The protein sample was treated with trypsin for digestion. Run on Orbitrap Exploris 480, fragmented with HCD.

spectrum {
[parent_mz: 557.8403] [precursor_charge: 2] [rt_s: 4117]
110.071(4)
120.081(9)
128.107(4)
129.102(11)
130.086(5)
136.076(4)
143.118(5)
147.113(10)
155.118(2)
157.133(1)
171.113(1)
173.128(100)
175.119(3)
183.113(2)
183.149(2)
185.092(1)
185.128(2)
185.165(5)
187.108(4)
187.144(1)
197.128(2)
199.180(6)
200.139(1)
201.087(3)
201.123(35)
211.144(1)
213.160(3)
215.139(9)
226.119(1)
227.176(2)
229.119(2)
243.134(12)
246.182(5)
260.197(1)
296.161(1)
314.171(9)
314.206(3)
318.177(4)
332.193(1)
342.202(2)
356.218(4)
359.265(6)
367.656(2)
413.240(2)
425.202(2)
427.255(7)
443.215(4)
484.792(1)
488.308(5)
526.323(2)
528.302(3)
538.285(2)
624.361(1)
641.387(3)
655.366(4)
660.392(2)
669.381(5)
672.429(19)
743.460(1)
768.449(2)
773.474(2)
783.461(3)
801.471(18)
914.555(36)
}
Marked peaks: y1-H2O = 129.102; y1-NH3 = 130.086; y1 = 147.113; internal-LA-CO = 157.133; a2 = 173.128; b2-H2O = 183.113; internal-LA = 185.128; internal-LI-CO = 199.180; b2 = 201.123; internal-IE-CO = 215.139; internal-LI = 227.176; internal-DI = 229.119; internal-IE = 243.134; y2 = 260.197; internal-ELA-H2O = 296.161; internal-ELA = 314.171; b3 = 314.206; internal-DII = 342.202; internal-LIE = 356.218; internal-LADI = 413.240; internal-IELA = 427.255; y4 = 488.308; y6 = 672.429; y7-H2O = 783.461; y7 = 801.471; y8 = 914.555
First choice: SLIELADIIK
How sure: 0.99
Modifications: none; Theoretical neutral mass: 1113.6645 Da; Observed mass: 1113.666 Da